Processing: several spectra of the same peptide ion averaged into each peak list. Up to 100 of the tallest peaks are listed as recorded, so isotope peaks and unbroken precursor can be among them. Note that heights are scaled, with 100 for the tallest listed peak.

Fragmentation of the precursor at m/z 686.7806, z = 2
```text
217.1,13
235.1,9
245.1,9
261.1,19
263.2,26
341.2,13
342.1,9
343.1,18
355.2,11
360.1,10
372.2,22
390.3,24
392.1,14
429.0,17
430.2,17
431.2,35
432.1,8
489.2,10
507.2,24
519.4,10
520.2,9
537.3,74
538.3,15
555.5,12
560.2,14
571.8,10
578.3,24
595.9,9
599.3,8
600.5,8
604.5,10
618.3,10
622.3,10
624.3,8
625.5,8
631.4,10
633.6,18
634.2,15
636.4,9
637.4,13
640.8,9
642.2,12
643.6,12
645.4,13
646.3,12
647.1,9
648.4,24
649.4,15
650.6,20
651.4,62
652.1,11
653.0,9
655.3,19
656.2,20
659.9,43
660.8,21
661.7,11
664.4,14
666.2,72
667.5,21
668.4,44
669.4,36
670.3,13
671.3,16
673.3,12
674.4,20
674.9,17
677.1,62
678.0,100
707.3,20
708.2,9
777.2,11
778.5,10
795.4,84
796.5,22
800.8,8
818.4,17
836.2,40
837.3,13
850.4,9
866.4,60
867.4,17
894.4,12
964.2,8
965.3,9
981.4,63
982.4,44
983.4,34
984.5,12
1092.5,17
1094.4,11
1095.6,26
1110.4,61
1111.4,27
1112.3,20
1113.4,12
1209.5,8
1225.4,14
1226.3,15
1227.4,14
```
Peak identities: 235.1 (a2), 245.1 (b2-H2O), 261.1 (y2), 263.2 (b2), 372.2 (y3-H2O), 390.3 (y3), 392.1 (b3), 489.2 (b4-H2O), 507.2 (b4), 537.3 (y4), 538.3 (y4 isotope), 560.2 (b5-H2O), 578.3 (b5), 666.2 (y5), 678.0 (parent-H2O++), 707.3 (b6), 708.2 (b6 isotope), 795.4 (y6), 796.5 (y6 isotope), 818.4 (b7-H2O), 836.2 (b7), 837.3 (b7 isotope), 866.4 (y7), 867.4 (y7 isotope), 965.3 (b8-H2O), 981.4 (y8), 982.4 (y8 isotope), 1094.4 (b9-H2O), 1110.4 (y9), 1111.4 (y9 isotope), 1209.5 (b10-NH3), 1225.4 (y10)
Assignment: FDEDAEEFENK (prob. 99%)
Monoisotopic mass: 1371.5467 Da
Explained intensity: 47%
Backbone bonds with an ion: 9 of 10
Protein: Protein kri1 (kri1, Q09799)
Position in protein: 331-341
Taxon: Schizosaccharomyces pombe

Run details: The sample under study is from Schizosaccharomyces pombe. Fragmentation was carried out by CID. The fragment scans are low resolution (about ±0.5 m/z).